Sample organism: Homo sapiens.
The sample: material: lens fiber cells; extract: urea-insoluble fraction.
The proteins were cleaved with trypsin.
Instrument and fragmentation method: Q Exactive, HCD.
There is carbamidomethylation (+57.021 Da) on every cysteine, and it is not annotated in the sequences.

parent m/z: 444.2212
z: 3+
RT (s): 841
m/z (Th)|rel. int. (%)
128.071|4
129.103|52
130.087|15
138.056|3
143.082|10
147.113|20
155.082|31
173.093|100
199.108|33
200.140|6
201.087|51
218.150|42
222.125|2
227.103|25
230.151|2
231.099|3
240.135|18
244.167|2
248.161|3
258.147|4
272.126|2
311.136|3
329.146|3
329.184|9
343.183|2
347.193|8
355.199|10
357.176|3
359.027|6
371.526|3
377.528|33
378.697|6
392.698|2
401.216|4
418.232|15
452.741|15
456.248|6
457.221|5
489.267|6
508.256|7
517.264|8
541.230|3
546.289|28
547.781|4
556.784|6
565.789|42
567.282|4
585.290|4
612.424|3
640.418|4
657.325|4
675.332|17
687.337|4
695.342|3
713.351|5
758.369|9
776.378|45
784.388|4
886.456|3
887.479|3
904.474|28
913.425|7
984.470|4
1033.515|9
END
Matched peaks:
y_1: 147.113
y_2: 218.150
y_3: 347.193
y_4: 418.232
y_5: 489.267
y_6: 546.289
y_7: 675.332
y_8: 776.378
y_9: 904.474
y_9++: 452.741
y_10: 1033.515
y_10++: 517.264
y_11++: 565.789
y_11+++: 377.528
b_2: 201.087
b_9: 913.425
b_9++: 457.221
b_10: 984.470
y_1-H2O: 129.103
y_1-NH3: 130.087
y_2-H2O: 200.140
y_3-H2O: 329.184
y_7-H2O: 657.325
y_8-H2O: 758.369
y_10-H2O++: 508.256
y_11-H2O++: 556.784
a_2: 173.093
int. AA: 143.082
int. EP-CO: 199.108
int. EP: 227.103
int. KT: 230.151
int. TE: 231.099
int. EK-H2O: 240.135
int. EK: 258.147
int. AAE: 272.126
int. EGAA: 329.146
int. PEK: 355.199
int. PEKT: 456.248
int. PEKTE: 585.290
Proposed peptide: AEPEKTEGAAEAK (confidence 99%)
Monoisotopic mass: 1329.6412 Da
Error: +0.4 ppm
Explained intensity: 86%
Protein: Brain acid soluble protein 1 (BASP1, P80723)
Protein positions: 85-97
Organism: Homo sapiens
Precursor neutral mass: 1329.642 Da